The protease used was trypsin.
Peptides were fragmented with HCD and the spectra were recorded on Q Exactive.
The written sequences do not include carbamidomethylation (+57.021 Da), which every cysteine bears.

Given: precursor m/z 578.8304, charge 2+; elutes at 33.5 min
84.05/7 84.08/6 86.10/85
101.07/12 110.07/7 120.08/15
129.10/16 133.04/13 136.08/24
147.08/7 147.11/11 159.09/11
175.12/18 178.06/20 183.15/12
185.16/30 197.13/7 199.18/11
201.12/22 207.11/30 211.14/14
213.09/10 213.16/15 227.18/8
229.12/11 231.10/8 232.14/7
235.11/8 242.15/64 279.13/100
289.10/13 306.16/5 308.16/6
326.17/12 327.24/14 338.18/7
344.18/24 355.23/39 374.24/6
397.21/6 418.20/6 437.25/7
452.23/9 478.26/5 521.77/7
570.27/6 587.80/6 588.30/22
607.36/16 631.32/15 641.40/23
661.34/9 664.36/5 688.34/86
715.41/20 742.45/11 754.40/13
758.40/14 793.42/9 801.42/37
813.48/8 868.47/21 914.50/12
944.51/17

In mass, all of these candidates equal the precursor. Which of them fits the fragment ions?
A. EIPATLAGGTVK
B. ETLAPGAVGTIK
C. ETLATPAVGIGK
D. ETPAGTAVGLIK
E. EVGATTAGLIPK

C: ETLATPAVGIGK. b and y ions with a match: 1 for A, 5 for B, 7 for C, 2 for D and 2 for E.

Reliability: probable
Peak annotations: [(86.10, "Imm-L/I"), (344.18, "b3"), (641.40, "y7"), (129.10, "y1-H2O"), (326.17, "b3-H2O"), (147.11, "y1"), (742.45, "y8"), (213.09, "b2-H2O"), (813.48, "y9"), (231.10, "b2"), (84.05, "Imm-E-H2O"), (84.08, "Imm-K-NH3"), (397.21, "b4-H2O"), (374.24, "y4")]